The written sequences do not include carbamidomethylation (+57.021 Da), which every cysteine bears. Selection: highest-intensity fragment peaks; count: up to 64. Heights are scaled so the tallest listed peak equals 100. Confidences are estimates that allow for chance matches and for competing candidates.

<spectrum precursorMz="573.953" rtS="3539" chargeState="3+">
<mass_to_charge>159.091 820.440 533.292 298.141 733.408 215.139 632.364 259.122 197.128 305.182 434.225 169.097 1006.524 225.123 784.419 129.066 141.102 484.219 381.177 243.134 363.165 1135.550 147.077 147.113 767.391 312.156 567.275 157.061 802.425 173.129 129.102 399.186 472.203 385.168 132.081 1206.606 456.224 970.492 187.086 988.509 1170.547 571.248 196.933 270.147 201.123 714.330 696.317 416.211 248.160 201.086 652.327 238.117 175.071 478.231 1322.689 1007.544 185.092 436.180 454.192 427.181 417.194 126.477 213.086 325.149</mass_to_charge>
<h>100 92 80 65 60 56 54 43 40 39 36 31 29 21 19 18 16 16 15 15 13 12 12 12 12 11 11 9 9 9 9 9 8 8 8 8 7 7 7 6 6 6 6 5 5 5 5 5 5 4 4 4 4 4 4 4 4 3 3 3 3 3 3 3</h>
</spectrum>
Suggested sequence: EISSPAEWSTVVEGTK (confidence 99%)
Molecular formula: C75H118N18O28; Bond coverage: 13 of 15; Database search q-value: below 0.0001; Observed mass: 1718.837 Da; Order not fixed by the main ion series: E1-I2
Ions assigned: y(1)-H2O at 129.102, internal PA-CO at 141.102, internal SS-CO at 147.077, y(1) at 147.113, internal SS-H2O at 157.061, imm W at 159.091, internal PA at 169.097, internal IS-CO at 173.129, internal SS at 175.071, internal SP at 185.092, internal AE at 201.086, internal IS at 201.123, a(2) at 215.139, b(2)-H2O at 225.123, b(2) at 243.134, y(2) at 248.160, internal PAE at 298.141, y(3) at 305.182, b(3)-H2O at 312.156, b(4)-H2O at 399.186, y(4)-H2O at 416.211, b(4) at 417.194, y(4) at 434.225, internal PAEW at 484.219, y(5) at 533.292, b(6)-H2O at 567.275, internal PAEWS at 571.248, y(6) at 632.364, y(12)++ at 652.327, b(7)-H2O at 696.317, b(7) at 714.330, y(7) at 733.408, y(8)-H2O at 802.425, y(8) at 820.440, y(9)-H2O at 988.509, y(9) at 1006.524, y(10) at 1135.550, y(11) at 1206.606

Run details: Origin (species): Sordaria macrospora. Sample details: strain: R19027 (wild type); genotype: wild type; genome: PRJNA391581; material: mycelium; time: 7 days; medium: BMM liquid medium; method: trypsin digestion, pH 8. Peptides were generated by digestion with trypsin.